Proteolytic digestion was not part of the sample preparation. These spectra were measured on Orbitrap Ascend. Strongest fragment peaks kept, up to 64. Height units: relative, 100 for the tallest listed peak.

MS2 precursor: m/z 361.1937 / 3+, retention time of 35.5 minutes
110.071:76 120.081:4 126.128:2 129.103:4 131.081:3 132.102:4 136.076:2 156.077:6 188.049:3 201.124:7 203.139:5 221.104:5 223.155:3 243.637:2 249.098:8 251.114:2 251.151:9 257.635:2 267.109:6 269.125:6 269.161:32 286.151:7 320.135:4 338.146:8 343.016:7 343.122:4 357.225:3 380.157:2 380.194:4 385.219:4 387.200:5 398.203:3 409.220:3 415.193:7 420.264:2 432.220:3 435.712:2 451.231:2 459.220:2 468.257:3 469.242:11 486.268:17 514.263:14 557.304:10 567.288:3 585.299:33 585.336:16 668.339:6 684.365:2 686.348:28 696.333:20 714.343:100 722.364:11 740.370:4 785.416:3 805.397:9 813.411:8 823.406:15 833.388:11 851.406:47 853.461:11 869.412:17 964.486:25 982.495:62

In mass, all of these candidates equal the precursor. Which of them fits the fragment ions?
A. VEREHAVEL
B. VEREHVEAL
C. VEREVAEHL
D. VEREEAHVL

Chosen: C (VEREVAEHL). b and y ions matched: 7 for A, 7 for B, 11 for C and 8 for D.

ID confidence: 99%
Peak assignments: y_1 +L (132.102), y_2 +H (269.161), y_3 +E (398.203), y_4 +A (469.242), y_7 +REV (853.461), y_8 +E (982.495), b_3 +VER (385.219), b_4 +E (514.263), b_4++ (257.635), b_6 +VA (684.365), b_7 +E (813.411), y_2-H2O (251.151), y_3-H2O (380.194), y_4-H2O (451.231), y_8-H2O (964.486), a_2 (201.124), a_3 (357.225), a_4 (486.268), a_7 (785.416), AEH-H2O internal (320.135), AEH internal (338.146), ERE internal (415.193), imm. H (110.071)